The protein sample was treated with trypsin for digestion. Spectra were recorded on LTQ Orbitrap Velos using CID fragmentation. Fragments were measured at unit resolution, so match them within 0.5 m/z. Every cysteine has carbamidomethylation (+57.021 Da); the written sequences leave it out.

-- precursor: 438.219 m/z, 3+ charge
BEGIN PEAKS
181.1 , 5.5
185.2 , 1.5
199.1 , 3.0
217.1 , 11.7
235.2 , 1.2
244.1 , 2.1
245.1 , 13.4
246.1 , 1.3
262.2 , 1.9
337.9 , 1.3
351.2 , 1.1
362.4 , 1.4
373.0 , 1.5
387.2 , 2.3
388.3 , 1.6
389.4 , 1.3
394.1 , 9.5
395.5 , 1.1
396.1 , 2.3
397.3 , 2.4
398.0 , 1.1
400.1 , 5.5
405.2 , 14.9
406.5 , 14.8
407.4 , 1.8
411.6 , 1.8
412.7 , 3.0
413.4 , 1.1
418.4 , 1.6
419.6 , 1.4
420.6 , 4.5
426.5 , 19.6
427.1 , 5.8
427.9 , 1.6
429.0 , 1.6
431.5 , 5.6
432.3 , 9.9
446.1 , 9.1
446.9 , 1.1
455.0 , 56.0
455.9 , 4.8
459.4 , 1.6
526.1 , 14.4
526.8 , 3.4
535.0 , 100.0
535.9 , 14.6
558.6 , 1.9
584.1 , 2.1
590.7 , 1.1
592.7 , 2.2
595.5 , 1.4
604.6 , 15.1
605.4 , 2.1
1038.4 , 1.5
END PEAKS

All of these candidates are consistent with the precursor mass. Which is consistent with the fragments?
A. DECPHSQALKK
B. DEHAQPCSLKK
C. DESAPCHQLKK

A; DECPHSQALKK. Per candidate, the matched b and y ions number 11 for A, 6 for B and 7 for C.

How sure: 99%
Interpreted peaks: {"a2": 217.1, "b2": 245.1, "b3-H2O": 387.2, "y7-H2O 2+": 397.3, "y10 3+": 400.1, "b3": 405.2, "y7 2+": 406.5, "precursor-H2O 3+": 432.3, "y8-H2O 2+": 446.1, "y8 2+": 455.0, "y9-H2O 2+": 526.1, "y9 2+": 535.0, "b10 2+": 584.1}